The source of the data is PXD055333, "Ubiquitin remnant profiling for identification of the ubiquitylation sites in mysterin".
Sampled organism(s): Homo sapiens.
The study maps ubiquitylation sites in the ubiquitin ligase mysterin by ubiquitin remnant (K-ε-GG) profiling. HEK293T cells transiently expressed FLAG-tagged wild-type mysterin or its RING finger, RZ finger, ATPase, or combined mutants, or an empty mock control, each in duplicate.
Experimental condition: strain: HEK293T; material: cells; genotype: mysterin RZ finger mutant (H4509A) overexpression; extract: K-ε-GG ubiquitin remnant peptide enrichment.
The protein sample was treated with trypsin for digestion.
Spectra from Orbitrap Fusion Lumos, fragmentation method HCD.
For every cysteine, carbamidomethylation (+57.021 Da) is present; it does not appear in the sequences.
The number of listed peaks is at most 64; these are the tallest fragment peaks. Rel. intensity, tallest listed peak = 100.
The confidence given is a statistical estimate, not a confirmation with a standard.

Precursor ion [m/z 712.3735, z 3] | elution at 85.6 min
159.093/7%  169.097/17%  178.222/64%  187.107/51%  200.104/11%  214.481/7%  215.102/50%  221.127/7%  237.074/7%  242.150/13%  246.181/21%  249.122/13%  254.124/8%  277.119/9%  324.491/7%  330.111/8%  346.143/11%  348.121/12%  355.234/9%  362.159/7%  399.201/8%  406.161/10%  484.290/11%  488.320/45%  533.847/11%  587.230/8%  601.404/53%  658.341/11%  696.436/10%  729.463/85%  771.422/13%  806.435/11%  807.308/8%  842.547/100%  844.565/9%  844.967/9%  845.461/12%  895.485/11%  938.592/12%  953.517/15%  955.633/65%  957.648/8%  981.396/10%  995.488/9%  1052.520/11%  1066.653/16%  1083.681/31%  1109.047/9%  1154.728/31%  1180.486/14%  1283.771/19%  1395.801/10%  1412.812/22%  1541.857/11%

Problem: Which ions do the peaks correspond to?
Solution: 246.181 y2 +VK | 488.320 y3 +K(gg) | 601.404 y4 +L | 729.463 y5 +Q | 842.547 y6 +L | 955.633 y7 +L | 1083.681 y8 +Q | 1154.728 y9 +A | 1283.771 y10 +E | 1412.812 y11 +E | 1541.857 y12 +E | 844.967 y13++ +F | 895.485 y14++ +T | 215.102 b2 +VD | 346.143 b3 +M | 981.396 b8 | 1180.486 b10 +AQ | 187.107 a2 | 200.104 int(AQ) | 221.127 int(TF-CO) | 242.150 int(QL) | 249.122 int(TF) | 277.119 int(FE) | 330.111 int(DMT-H2O) | 348.121 int(DMT) | 355.234 int(QLL) | 406.161 int(FEE) | 484.290 int(QLK(gg))

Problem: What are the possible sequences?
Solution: VDMTFEEEAQLLQLK(gg)VK, probability 99%